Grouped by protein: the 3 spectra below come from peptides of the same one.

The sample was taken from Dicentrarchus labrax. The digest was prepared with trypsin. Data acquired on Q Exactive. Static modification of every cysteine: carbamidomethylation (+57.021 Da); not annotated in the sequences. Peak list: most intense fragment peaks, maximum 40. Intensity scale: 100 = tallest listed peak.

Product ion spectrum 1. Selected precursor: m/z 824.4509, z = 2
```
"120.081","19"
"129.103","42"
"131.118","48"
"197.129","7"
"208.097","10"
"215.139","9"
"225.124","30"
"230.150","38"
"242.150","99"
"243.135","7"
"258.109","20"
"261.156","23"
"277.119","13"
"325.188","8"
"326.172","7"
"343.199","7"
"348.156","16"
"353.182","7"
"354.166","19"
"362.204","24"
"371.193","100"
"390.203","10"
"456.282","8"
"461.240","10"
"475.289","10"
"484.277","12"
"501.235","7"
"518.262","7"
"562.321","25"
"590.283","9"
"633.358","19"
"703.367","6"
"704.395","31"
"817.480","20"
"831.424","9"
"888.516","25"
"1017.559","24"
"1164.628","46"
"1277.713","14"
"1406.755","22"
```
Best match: LQEIFEAIAASITKN
Confidence: high, 99%
What each peak is: [(261.16, "y2"), (362.20, "y3"), (475.29, "y4"), (562.32, "y5"), (633.36, "y6"), (704.40, "y7"), (817.48, "y8"), (888.52, "y9"), (1017.56, "y10"), (1164.63, "y11"), (1277.71, "y12"), (1406.76, "y13"), (242.15, "b2"), (371.19, "b3"), (484.28, "b4"), (831.42, "b7"), (225.12, "b2-NH3"), (353.18, "b3-H2O"), (354.17, "b3-NH3"), (343.20, "a3"), (456.28, "a4"), (197.13, "IT-H2O internal"), (215.14, "IT internal"), (230.15, "TK internal"), (243.14, "EI internal"), (258.11, "QE internal"), (277.12, "FE internal"), (348.16, "FEA internal"), (390.20, "EIF internal"), (461.24, "IFEA internal"), (518.26, "QEIF internal"), (120.08, "imm. F")]

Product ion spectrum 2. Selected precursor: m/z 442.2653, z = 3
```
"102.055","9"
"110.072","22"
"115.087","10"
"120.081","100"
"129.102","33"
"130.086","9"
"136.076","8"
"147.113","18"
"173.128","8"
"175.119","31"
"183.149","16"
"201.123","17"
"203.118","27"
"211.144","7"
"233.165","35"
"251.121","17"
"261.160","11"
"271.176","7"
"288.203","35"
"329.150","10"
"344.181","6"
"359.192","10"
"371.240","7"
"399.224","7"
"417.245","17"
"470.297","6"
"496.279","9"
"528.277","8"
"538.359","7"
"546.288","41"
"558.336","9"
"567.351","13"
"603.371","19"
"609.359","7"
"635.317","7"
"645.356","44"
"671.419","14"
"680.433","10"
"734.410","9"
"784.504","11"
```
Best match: VKLEPIVEELR
Confidence: high, 99%
What each peak is: [(175.12, "y1"), (288.20, "y2"), (417.25, "y3"), (546.29, "y4"), (645.36, "y5"), (470.30, "b4"), (567.35, "b5"), (680.43, "b6"), (271.18, "y2-NH3"), (528.28, "y4-H2O"), (211.14, "b2-NH3"), (102.06, "imm. E")]

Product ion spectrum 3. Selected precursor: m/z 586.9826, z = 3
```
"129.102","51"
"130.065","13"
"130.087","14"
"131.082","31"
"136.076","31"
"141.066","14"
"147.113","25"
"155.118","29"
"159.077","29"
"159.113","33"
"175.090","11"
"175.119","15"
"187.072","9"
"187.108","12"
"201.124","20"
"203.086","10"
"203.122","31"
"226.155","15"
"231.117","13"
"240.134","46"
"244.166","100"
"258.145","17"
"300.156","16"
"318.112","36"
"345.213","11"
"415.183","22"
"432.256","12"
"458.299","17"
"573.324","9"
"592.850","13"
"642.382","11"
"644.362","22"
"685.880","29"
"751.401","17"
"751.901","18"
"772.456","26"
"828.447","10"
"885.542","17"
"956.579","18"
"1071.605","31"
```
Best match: ASVMADIDALKADITPK
Confidence: high, 99%
What each peak is: [(147.11, "y1"), (244.17, "y2"), (345.21, "y3"), (458.30, "y4"), (573.32, "y5"), (644.36, "y6"), (772.46, "y7"), (885.54, "y8"), (956.58, "y9"), (1071.61, "y10"), (592.85, "y11 2+"), (685.88, "y13 2+"), (751.40, "y14 2+"), (159.08, "b2"), (258.15, "b3"), (129.10, "y1-H2O"), (130.09, "y1-NH3"), (226.16, "y2-H2O"), (141.07, "b2-H2O"), (240.13, "b3-H2O"), (131.08, "a2"), (159.11, "SV-CO internal"), (175.09, "MA-CO internal"), (187.07, "AD internal"), (187.11, "SV internal"), (203.09, "MA internal"), (203.12, "VM-CO internal"), (231.12, "VM internal"), (300.16, "ADI internal"), (318.11, "MAD internal"), (415.18, "ADID internal"), (751.90, "y14 2+ M+1")]

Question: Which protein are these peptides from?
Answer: Apolipoprotein A-I (LOC127362115, A0A8P4GDQ8).

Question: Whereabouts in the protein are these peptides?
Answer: ASVMADIDALKADITPK (104-120), VKLEPIVEELR (159-169), LQEIFEAIAASITKN (249-263).

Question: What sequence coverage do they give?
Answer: 43 out of 263 residues (16%).